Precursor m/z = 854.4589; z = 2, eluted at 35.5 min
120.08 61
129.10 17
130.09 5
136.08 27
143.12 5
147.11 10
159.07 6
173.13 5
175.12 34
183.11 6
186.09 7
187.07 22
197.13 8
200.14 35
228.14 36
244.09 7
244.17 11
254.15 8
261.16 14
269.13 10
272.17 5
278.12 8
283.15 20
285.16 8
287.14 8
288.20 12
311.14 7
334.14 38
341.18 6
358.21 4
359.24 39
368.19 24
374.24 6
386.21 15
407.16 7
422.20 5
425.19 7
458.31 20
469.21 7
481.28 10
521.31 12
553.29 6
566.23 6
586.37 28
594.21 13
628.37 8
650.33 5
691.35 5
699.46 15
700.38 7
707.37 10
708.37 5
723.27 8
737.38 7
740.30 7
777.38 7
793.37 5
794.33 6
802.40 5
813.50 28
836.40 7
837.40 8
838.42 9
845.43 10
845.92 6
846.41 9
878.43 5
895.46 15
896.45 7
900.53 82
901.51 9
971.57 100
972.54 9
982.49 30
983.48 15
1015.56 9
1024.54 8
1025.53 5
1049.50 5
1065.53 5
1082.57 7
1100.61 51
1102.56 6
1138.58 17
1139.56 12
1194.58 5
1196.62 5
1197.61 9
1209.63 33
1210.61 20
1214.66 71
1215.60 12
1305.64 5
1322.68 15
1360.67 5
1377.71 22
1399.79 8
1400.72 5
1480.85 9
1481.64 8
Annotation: 120.08 is imm(F); 129.10 is y1-18; 130.09 is y1-17; 147.11 is y1; 200.14 is a2; 228.14 is b2; 261.16 is y2; 285.16 is b3; 358.21 is a4; 368.19 is b4-18; 374.24 is y3; 386.21 is b4; 481.28 is b5-18; 521.31 is y4; 553.29 is b6-17; 737.38 is y6; 838.42 is y7; 845.43 is prec-18^2+; 845.92 is prec-17^2+; 878.43 is y8-17; 895.46 is y8; 982.49 is y9; 1138.58 is y10; 1209.63 is y11; 1322.68 is y12
Possible peptides:
1. NLGTIAK(fo)SGTSEFLNK - 90%
Modifications: formylation on K7
Formula: C74H122N20O26
Calculated monoisotopic mass: 1706.8839 Da
Error: +11.3 ppm
Share of listed intensity explained: 28%
Bond coverage: 13 of 15
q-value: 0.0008
Organism: Homo sapiens
Precursor neutral mass: 1706.903 Da

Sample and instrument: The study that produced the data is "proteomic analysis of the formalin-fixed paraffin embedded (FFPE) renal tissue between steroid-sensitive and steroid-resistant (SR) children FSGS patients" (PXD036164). Sample species: Homo sapiens. Pediatric focal segmental glomerulosclerosis patients were compared by steroid response to find proteins and pathways linked to steroid resistance. Formalin-fixed paraffin-embedded renal biopsies from steroid-sensitive and steroid-resistant patients were profiled by label-free LC-MS/MS proteomics. Sample details: material: kidney biopsy, formalin-fixed paraffin-embedded; clinical group: focal segmental glomerulosclerosis (children). Proteins were proteolysed with trypsin. Acquisition details: instrument Q Exactive HF, fragmentation HCD.